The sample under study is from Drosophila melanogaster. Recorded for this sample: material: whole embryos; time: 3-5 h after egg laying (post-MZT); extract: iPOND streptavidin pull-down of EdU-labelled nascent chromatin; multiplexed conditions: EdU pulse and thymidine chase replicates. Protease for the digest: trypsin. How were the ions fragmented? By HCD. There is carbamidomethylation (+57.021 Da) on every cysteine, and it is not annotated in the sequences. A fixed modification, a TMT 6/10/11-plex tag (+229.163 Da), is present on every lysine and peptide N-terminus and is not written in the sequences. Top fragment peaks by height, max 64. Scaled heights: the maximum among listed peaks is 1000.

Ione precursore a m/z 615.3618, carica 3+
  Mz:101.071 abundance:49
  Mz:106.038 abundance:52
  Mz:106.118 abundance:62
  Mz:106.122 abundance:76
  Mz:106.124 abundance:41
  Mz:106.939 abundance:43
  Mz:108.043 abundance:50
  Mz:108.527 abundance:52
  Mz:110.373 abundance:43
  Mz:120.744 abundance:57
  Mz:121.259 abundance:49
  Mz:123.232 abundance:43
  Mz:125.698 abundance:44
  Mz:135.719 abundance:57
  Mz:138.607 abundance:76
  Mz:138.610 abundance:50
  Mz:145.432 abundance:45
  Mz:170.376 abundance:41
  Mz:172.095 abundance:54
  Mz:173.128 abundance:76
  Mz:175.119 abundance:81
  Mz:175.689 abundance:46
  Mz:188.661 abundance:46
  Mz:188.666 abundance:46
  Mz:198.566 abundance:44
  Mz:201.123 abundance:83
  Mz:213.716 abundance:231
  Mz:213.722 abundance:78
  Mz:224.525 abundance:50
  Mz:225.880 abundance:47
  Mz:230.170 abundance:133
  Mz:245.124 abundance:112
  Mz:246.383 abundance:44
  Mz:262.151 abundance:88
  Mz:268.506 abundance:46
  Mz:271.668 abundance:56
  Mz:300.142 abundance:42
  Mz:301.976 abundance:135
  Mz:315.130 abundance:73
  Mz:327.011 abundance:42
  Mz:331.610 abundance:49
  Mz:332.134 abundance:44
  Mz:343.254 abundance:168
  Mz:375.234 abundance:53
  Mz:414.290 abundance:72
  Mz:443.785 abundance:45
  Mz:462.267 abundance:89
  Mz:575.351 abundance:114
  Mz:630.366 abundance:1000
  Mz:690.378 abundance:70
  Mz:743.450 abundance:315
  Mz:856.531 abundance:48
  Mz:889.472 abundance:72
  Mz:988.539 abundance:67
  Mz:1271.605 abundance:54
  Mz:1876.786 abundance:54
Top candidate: LATDLIVAQDLSISR
Reliability: high
Formula: C78[13C]4H143N20[15N]O26 | Share of listed intensity explained: 56% | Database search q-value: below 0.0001 | Protein match: Nibrin (nbs, Q9VT40) | Order not shown by the fragments: T3-D4, A8-Q9
Assignments:
immonium Q	101.071
internal LS-28	173.128
y1	175.119
internal LS	201.123
tag ion	230.170
y2-17	245.124
y2	262.151
internal AQD	315.130
b1	343.254
y3	375.234
b2	414.290
y4	462.267
y5	575.351
b4	630.366
y6	690.378
b5	743.450
b6	856.531
y8	889.472
y9	988.539